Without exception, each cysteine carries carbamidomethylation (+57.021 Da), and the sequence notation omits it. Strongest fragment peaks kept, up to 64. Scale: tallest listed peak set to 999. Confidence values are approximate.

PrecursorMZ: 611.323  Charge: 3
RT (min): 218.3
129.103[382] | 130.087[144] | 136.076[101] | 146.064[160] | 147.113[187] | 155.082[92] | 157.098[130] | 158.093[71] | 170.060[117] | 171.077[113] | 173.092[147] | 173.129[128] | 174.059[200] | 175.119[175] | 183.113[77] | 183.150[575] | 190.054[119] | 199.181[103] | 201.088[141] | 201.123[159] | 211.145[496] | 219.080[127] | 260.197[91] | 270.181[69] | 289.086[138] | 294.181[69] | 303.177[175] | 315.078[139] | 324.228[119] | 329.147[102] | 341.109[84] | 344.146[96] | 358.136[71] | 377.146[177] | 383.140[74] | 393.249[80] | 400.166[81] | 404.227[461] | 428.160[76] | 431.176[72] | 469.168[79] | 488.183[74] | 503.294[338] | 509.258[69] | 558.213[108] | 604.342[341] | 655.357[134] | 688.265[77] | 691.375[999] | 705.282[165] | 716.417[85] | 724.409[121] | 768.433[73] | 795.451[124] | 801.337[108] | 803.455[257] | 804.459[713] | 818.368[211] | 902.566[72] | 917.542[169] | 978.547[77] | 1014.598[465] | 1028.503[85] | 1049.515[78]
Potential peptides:
1. AEQNDFIPLLSTVTGAR 0.99
Modifications: none
Molecular formula: C80H130N22O27
Calculated mass: 1830.9476 Da
Intensity explained: 62%
Protein match: Epithelial sodium channel subunit alpha (SCNN1A, P37088)
Taxon: Homo sapiens
Precursor neutral mass: 1830.947 Da
Residues whose order the peaks leave open: A1-E2, N4-D5, G15-A16
Interpreted peaks:
129.103[382] n/a | 130.087[144] n/a | 136.076[101] n/a | 146.064[160] n/a | 147.113[187] n/a | 155.082[92] n/a | 157.098[130] n/a | 158.093[71] y1-NH3 | 170.060[117] n/a | 171.077[113] n/a | 173.092[147] a2 | 173.129[128] int LS-CO | 174.059[200] n/a | 175.119[175] y1 | 183.113[77] int LS-H2O | 183.150[575] int IP-CO | 190.054[119] n/a | 199.181[103] n/a | 201.088[141] b2 | 201.123[159] int LS | 211.145[496] int IP | 219.080[127] n/a | 260.197[91] n/a | 270.181[69] n/a | 289.086[138] n/a | 294.181[69] n/a | 303.177[175] y3 | 315.078[139] n/a | 324.228[119] int IPL | 329.147[102] b3 | 341.109[84] n/a | 344.146[96] n/a | 358.136[71] int QND | 377.146[177] int NDF | 383.140[74] n/a | 393.249[80] n/a | 400.166[81] n/a | 404.227[461] y4 | 428.160[76] n/a | 431.176[72] n/a | 469.168[79] n/a | 488.183[74] n/a | 503.294[338] y5 | 509.258[69] n/a | 558.213[108] b5 | 604.342[341] y6 | 655.357[134] n/a | 688.265[77] b6-NH3 | 691.375[999] y7 | 705.282[165] b6 | 716.417[85] n/a | 724.409[121] n/a | 768.433[73] n/a | 795.451[124] n/a | 801.337[108] b7-NH3 | 803.455[257] n/a | 804.459[713] y8 | 818.368[211] b7 | 902.566[72] n/a | 917.542[169] y9 | 978.547[77] n/a | 1014.598[465] y10 | 1028.503[85] b9 | 1049.515[78] n/a

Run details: The biological material was derived from Homo sapiens. Sample details: material: cell line; strain: CAOV3. Digestion of the proteins employed trypsin. The experiment used HCD for fragmentation.